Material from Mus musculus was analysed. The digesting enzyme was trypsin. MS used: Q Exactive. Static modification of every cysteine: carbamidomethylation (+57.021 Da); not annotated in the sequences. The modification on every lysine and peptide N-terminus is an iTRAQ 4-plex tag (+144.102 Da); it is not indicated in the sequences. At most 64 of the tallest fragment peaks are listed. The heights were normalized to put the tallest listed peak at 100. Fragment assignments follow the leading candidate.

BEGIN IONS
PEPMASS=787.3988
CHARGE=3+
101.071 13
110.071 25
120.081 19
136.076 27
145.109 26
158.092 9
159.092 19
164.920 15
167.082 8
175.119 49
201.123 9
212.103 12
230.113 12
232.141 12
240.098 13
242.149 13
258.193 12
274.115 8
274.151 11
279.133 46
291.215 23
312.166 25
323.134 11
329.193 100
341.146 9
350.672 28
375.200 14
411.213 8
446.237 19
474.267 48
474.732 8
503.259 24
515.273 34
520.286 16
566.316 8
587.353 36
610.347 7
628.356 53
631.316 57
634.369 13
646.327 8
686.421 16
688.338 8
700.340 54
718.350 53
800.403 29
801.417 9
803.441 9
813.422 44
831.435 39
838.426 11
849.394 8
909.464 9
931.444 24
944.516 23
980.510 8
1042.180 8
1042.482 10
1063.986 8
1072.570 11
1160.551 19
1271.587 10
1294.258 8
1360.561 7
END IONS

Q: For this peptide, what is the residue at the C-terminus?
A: Residue: arginine (R).

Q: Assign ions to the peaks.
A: 175.12 -> y1 +R | 232.14 -> y2 +G | 329.19 -> y3 +P | 515.27 -> y4 +W | 628.36 -> y5 +I | 800.40 -> y7 +GD | 931.44 -> y8 +M | 1160.55 -> y10 +TQ | 274.15 -> b1 +E | 375.20 -> b2 +T | 446.24 -> b3 +A | 503.26 -> b4 +G | 631.32 -> b5 +Q | 718.35 -> b6 +S | 831.44 -> b7 +L | 944.52 -> b8 +L | 1072.57 -> b9 +Q | 158.09 -> y1-NH3 | 312.17 -> y3-NH3 | 1042.48 -> y9-NH3 | 1271.59 -> y11-NH3 | 700.34 -> b6-H2O | 813.42 -> b7-H2O | 803.44 -> a7 | 201.12 -> SL internal | 212.10 -> QT-H2O internal | 230.11 -> QT internal | 242.15 -> LQ internal | 101.07 -> immonium Q | 159.09 -> immonium W | 145.11 -> cleaved tag

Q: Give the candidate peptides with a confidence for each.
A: ETAGQSLLQQTQMGDIWPGR (confidence 0.99)

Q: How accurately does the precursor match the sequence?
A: Against the calculated m/z of 787.3977, the error is +1.4 ppm.